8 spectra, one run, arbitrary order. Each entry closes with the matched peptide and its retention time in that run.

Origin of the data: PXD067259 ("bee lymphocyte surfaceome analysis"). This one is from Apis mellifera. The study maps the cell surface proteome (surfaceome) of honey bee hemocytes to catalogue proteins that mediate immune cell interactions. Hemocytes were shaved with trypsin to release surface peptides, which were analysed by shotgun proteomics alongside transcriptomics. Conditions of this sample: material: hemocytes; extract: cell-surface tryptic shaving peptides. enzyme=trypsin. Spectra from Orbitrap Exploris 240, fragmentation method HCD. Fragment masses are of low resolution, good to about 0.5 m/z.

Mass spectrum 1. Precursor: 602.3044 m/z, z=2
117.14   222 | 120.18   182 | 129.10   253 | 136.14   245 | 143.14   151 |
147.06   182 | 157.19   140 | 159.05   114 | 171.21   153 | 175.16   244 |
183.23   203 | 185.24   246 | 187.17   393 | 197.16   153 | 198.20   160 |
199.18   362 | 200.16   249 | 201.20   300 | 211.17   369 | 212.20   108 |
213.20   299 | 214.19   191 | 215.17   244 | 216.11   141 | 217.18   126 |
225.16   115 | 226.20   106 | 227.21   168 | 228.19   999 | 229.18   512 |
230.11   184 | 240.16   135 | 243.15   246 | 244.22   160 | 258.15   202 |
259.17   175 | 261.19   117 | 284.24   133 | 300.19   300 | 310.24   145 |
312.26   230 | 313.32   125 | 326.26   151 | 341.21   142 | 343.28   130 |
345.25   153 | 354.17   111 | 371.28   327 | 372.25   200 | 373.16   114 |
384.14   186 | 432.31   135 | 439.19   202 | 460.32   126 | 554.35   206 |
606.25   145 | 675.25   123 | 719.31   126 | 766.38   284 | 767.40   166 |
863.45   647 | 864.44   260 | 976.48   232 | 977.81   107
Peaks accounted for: 136.14 (imm Y); 157.19 (y1-18); 175.16 (y1); 211.17 (b2-17); 228.19 (b2); 341.21 (b3); 432.31 (y7^2); 439.19 (y3); 554.35 (y4); 766.38 (y6); 767.40 (y6 isotope); 863.45 (y7); 864.44 (y7 isotope); 976.48 (y8)
Best hit: VQLPPDDYTR
How sure: 0.99
tR = 18.0 min

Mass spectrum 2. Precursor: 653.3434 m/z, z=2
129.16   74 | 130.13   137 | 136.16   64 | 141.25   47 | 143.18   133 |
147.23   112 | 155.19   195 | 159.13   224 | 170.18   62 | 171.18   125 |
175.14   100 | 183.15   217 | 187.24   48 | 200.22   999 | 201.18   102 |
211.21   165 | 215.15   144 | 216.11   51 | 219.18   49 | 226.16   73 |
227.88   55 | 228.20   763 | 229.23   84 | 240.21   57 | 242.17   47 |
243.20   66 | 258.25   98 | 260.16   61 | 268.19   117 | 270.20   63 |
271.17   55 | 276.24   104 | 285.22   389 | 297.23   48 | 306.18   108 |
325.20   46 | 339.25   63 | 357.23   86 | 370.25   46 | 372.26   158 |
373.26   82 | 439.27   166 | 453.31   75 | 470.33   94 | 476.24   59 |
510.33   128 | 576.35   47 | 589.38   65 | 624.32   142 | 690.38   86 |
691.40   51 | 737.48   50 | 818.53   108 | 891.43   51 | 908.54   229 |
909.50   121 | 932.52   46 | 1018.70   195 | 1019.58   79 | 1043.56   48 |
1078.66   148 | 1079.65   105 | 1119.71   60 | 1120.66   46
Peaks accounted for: 129.16 (y1-18); 130.13 (y1-17); 136.16 (imm Y); 147.23 (y1); 200.22 (a2); 211.21 (b2-17); 228.20 (b2); 258.25 (y2-18); 268.19 (b3-17); 276.24 (y2); 285.22 (b3); 370.25 (a4); 439.27 (y3); 510.33 (y4); 624.32 (y5); 737.48 (y6); 891.43 (y8-17); 908.54 (y8); 909.50 (y8 isotope); 1078.66 (y10); 1079.65 (y10 isotope)
Best hit: NLGIGNLNAYEK
How sure: 0.99
tR = 29.1 min

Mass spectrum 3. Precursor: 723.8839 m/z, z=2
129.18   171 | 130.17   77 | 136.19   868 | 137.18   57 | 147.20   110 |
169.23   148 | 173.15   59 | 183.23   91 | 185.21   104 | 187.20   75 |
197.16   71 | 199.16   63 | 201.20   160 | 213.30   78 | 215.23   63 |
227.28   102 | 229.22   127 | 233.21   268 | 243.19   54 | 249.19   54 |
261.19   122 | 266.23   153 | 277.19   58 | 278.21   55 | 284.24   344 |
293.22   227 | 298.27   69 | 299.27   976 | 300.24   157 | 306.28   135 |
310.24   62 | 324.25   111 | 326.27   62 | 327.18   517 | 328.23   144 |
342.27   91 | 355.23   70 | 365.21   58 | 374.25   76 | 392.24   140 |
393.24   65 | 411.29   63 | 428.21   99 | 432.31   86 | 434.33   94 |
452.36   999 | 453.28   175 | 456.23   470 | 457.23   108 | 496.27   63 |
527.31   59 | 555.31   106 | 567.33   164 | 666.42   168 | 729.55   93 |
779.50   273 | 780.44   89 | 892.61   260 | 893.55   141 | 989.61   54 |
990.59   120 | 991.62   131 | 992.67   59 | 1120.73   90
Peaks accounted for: 129.18 (y1-18); 147.20 (y1); 266.23 (y2-18); 284.24 (y2); 299.27 (a2); 327.18 (b2); 355.23 (y3); 428.21 (a3); 434.33 (y4-18); 452.36 (y4); 453.28 (y4 isotope); 456.23 (b3); 457.23 (b3 isotope); 496.27 (y9^2); 527.31 (a4); 555.31 (b4); 567.33 (y5); 666.42 (y6); 779.50 (y7); 780.44 (y7 isotope); 892.61 (y8); 893.55 (y8 isotope); 991.62 (y9); 992.67 (y9 isotope); 1120.73 (y10)
Best hit: YYEVILVDPAHK
How sure: 0.99
tR = 30.7 min

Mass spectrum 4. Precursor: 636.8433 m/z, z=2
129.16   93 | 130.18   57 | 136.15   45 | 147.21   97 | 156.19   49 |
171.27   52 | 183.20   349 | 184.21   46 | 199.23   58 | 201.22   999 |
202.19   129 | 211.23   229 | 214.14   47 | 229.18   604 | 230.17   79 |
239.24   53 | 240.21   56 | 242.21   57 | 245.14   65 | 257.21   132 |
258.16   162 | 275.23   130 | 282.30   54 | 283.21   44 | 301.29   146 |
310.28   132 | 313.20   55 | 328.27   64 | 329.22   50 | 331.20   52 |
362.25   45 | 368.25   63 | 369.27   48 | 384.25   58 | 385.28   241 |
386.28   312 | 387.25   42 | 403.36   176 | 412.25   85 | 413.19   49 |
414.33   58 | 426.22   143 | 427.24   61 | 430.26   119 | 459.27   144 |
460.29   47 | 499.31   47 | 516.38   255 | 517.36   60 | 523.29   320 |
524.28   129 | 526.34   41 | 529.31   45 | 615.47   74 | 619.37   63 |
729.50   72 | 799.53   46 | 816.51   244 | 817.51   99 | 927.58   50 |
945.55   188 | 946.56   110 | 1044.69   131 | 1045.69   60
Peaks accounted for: 129.16 (y1-18); 147.21 (y1); 201.22 (a2); 211.23 (b2-18); 229.18 (b2); 257.21 (y2-18); 258.16 (y2-17); 275.23 (y2); 310.28 (b3-18); 328.27 (b3); 385.28 (y3-18); 386.28 (y3-17); 387.25 (y3-17 isotope); 403.36 (y3); 499.31 (y4-17); 516.38 (y4); 517.36 (y4 isotope); 526.34 (b5-18); 615.47 (y5); 729.50 (y6); 799.53 (y7-17); 816.51 (y7); 817.51 (y7 isotope); 927.58 (y8-18); 945.55 (y8); 946.56 (y8 isotope); 1044.69 (y9); 1045.69 (y9 isotope)
Best hit: EVVESNVIQQK
How sure: 0.99
tR = 13.1 min

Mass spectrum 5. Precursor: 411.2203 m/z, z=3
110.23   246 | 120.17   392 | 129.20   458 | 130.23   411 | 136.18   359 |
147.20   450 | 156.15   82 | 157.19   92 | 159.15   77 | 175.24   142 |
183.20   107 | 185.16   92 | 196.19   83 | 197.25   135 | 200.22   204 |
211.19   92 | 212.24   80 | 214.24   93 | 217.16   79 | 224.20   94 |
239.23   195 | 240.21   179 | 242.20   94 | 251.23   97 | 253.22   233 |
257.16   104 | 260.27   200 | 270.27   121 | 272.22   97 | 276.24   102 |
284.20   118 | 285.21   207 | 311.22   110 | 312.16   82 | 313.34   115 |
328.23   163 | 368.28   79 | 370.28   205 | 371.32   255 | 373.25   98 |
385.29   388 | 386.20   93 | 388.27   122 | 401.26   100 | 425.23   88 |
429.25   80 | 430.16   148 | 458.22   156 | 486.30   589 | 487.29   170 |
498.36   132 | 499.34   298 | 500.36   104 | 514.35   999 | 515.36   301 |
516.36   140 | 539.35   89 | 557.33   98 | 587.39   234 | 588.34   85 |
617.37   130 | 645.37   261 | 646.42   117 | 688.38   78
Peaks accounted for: 129.20 (y1-18); 147.20 (y1); 253.22 (b2-17); 260.27 (y2); 270.27 (b2); 368.28 (b3-17); 370.28 (y3-18); 371.32 (y3-17); 385.29 (b3); 386.20 (b3 isotope); 388.27 (y3); 486.30 (a4 or b8^2); 498.36 (y4-18); 499.34 (y4-17); 500.36 (y4-17 isotope); 514.35 (b4); 515.36 (b4 isotope); 516.36 (y4); 587.39 (y5); 588.34 (y5 isotope); 645.37 (b5); 646.42 (b5 isotope); 688.38 (a6)
Best hit: IRDEMAQQLK
How sure: 0.99
tR = 11.5 min

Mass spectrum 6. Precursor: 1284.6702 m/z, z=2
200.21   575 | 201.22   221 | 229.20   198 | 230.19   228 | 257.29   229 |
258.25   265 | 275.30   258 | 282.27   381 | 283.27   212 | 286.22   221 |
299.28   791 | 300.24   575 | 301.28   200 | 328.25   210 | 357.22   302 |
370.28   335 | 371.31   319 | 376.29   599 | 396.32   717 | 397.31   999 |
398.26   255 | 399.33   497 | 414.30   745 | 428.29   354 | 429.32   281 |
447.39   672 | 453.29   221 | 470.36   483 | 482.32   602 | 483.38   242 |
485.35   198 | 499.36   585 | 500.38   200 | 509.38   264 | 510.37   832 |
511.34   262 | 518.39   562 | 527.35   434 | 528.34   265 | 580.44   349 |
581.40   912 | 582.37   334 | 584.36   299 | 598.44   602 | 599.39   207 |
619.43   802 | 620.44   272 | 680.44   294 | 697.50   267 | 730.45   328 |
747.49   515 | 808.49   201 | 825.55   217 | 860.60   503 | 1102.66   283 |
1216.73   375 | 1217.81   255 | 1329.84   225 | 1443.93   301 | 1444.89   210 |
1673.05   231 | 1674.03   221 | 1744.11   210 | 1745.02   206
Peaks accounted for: 200.21 (b2); 257.29 (y2-18); 258.25 (y2-17); 275.30 (y2); 282.27 (b3-17); 299.28 (b3); 376.29 (y3); 396.32 (b4-18); 397.31 (b4-17); 398.26 (b4-17 isotope); 414.30 (b4); 447.39 (y4); 499.36 (a5); 509.38 (b5-18); 510.37 (b5-17); 511.34 (b5-17 isotope); 518.39 (y5); 527.35 (b5); 580.44 (b6-18); 581.40 (b6-17); 582.37 (b6-17 isotope); 598.44 (b6); 599.39 (b6 isotope); 619.43 (y6); 620.44 (y6 isotope); 680.44 (b7-17); 697.50 (b7); 730.45 (y7-17); 747.49 (y7); 808.49 (b8-17); 825.55 (b8); 860.60 (y8); 1102.66 (y10); 1216.73 (y11); 1217.81 (y11 isotope); 1329.84 (y12); 1443.93 (y13); 1444.89 (y13 isotope); 1673.05 (y15); 1674.03 (y15 isotope); 1744.11 (y16); 1745.02 (y16 isotope)
Best hit: QAVDIAVQATQNLNNQLQTAATQK
How sure: 0.99
tR = 43.5 min

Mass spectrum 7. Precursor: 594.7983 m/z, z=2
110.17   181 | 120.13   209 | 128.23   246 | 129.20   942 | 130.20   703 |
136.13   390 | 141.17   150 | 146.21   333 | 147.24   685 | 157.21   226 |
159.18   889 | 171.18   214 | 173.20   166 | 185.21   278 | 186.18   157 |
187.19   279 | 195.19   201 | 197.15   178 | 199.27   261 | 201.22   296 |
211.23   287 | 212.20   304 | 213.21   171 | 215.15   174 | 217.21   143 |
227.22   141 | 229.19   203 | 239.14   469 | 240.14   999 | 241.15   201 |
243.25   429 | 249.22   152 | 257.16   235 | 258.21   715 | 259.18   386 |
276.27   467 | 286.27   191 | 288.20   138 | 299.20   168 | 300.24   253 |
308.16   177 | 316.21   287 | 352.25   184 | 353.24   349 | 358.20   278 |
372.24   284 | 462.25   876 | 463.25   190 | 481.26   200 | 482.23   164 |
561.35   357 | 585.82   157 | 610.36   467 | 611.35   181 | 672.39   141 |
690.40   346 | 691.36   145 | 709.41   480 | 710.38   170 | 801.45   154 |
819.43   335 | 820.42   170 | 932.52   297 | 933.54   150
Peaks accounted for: 129.20 (y1-18); 147.24 (y1); 159.18 (imm W); 229.19 (a2); 239.14 (b2-18); 240.14 (b2-17); 257.16 (b2); 276.27 (y2); 352.25 (b3-18); 353.24 (b3-17); 462.25 (y3); 463.25 (y3 isotope); 481.26 (b4-18); 561.35 (y4); 585.82 (precursor-18^2); 610.36 (b5-18); 672.39 (y5-18); 690.40 (y5); 691.36 (y5 isotope); 709.41 (b6-18); 801.45 (y6-18); 819.43 (y6); 820.42 (y6 isotope); 932.52 (y7); 933.54 (y7 isotope)
Best hit: QQLEEVWEK
How sure: 0.99
tR = 21.0 min

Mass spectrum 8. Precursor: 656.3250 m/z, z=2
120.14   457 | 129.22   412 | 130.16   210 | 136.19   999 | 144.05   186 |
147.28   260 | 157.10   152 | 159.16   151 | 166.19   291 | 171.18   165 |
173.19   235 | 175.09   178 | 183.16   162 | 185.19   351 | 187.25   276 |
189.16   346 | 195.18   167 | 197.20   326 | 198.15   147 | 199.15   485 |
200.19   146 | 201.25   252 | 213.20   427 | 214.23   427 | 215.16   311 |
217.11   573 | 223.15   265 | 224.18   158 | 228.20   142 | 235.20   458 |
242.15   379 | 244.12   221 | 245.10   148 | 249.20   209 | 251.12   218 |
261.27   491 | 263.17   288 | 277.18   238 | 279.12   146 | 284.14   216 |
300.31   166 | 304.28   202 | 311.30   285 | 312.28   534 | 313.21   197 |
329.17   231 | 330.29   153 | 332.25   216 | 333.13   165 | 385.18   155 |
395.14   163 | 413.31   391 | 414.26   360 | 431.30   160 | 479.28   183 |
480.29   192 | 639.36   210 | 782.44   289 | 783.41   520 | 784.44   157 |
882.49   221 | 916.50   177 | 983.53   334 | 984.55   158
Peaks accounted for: 120.14 (imm F); 129.22 (y1-18); 147.28 (y1); 189.16 (a2); 199.15 (b2-18); 217.11 (b2); 244.12 (y2-17); 261.27 (y2); 312.28 (b3-18); 332.25 (y3); 413.31 (b4-18); 431.30 (b4); 479.28 (y4); 782.44 (y7)
Best hit: DTLTVSTDFANK
How sure: 0.99
tR = 24.2 min